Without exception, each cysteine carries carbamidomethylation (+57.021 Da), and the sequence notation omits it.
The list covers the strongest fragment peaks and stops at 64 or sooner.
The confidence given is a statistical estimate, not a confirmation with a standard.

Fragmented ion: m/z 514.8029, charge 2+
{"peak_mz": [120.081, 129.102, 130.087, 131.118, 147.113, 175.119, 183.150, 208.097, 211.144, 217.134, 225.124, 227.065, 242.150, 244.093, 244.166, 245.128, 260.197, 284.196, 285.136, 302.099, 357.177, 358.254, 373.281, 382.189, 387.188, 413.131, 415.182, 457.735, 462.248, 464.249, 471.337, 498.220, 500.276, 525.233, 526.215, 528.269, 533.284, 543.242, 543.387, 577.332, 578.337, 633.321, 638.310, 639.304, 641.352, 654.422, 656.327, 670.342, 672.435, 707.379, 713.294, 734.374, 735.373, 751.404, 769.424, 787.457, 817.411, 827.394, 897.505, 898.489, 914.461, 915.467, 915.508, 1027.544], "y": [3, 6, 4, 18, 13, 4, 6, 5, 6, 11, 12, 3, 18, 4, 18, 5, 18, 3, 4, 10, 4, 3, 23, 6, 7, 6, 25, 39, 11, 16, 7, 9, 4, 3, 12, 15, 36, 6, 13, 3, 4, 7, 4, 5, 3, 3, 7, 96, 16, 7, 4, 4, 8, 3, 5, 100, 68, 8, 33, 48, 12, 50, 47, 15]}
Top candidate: IQDEGIIIK
ID confidence: moderate
Also possible: IQDEGLIIK, very weak
The sequence fits with Ile and with Leu.
Observed mass: 1027.591 Da
Annotation for the leading candidate: 129.102 is y1-H2O | 130.087 is y1-NH3 | 147.113 is y1 | 225.124 is b2-NH3 | 242.150 is b2 | 244.093 is int(QD) | 260.197 is y2 | 284.196 is int(GII) | 302.099 is int(DEG) | 357.177 is b3 | 373.281 is y3 | 415.182 is int(DEGI) | 525.233 is b5-H2O | 526.215 is b5-NH3 | 543.242 is b5 | 543.387 is y5 | 638.310 is b6-H2O | 639.304 is b6-NH3 | 654.422 is y6-H2O | 656.327 is b6 | 672.435 is y6 | 751.404 is b7-H2O | 787.457 is y7 | 897.505 is y8-H2O | 898.489 is y8-NH3 | 915.508 is y8

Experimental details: The study's record names Spodoptera frugiperda and Trichoplusia ni. Recorded for this sample: strain: High Five; material: cells; extract: tryptic peptides, high pH reversed-phase prefractionated; method: MaxQuant Andromeda peak list, HCD FTMS. Proteolysis: trypsin. These are deconvoluted peaks, so an ion of higher charge, the precursor included, can appear at its 1+ m/z.